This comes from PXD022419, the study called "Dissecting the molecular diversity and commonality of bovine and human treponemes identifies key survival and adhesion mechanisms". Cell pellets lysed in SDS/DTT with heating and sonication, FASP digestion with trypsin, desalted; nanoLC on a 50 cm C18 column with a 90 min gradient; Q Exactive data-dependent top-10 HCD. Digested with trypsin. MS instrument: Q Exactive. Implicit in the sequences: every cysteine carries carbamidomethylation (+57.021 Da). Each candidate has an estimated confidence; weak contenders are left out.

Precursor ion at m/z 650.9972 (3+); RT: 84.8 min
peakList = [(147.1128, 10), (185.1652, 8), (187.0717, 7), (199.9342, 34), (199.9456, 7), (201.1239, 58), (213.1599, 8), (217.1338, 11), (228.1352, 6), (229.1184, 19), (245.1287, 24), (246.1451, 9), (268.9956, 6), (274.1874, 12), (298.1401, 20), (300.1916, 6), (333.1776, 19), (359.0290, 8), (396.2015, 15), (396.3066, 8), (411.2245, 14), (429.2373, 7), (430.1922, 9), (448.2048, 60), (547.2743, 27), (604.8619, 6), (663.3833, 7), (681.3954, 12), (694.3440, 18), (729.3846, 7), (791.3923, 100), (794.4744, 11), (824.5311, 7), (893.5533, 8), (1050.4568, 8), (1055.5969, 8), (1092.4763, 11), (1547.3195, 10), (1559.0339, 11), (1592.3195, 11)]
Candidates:
* DLSLVLAFDGEPFVN[+0.9840]GEK [99%]
PTMs: deamidation on N15
Calculated mass: 1949.9622 Da
Precursor error: +3.9 ppm
Explained intensity: 70%
Neutral mass: 1949.970 Da
What each peak is: 791.3923: y7, 448.2048: y4, 201.1239: a2, 547.2743: y5, 245.1287: internal PF, 298.1401: b3-H2O, 333.1776: y3, 229.1184: b2, 694.3440: y6, 396.2015: y7++, 411.2245: b4-H2O, 217.1338: internal PF-CO, 1092.4763: y10, 147.1128: y1, 430.1922: y4-H2O, 213.1599: internal LV, 185.1652: internal LV-CO, 187.0717: internal GE, 429.2373: b4, 300.1916: internal SLV